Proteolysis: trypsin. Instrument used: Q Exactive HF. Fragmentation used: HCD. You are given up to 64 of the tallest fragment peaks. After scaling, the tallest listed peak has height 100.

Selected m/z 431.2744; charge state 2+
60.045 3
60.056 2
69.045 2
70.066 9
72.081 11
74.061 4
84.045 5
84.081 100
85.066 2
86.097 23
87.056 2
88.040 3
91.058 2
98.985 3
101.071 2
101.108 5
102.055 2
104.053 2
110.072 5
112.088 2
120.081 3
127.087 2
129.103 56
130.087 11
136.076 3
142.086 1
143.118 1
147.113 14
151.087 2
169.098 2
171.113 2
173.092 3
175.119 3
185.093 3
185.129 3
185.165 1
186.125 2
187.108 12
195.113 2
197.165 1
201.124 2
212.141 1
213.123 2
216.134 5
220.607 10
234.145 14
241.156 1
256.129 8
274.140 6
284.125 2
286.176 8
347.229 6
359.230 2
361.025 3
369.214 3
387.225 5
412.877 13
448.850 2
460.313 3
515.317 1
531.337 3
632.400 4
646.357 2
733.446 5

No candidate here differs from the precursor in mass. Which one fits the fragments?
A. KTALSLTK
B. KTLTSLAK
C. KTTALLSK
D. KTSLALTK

Final answer: C, KTTALLSK.

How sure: 0.99
Marked peaks: 60.05 = immonium S; 74.06 = immonium T; 84.08 = immonium K-NH3; 86.10 = immonium L/I; 101.11 = a1; 129.10 = y1-H2O; 130.09 = y1-NH3; 147.11 = y1; 212.14 = b2-H2O; 213.12 = b2-NH3; 216.13 = y2-H2O; 234.15 = y2; 256.13 = TTA-H2O internal; 274.14 = TTA internal; 286.18 = TAL internal; 347.23 = y3; 387.23 = TTAL internal; 460.31 = y4; 515.32 = b5; 632.40 = y6; 733.45 = y7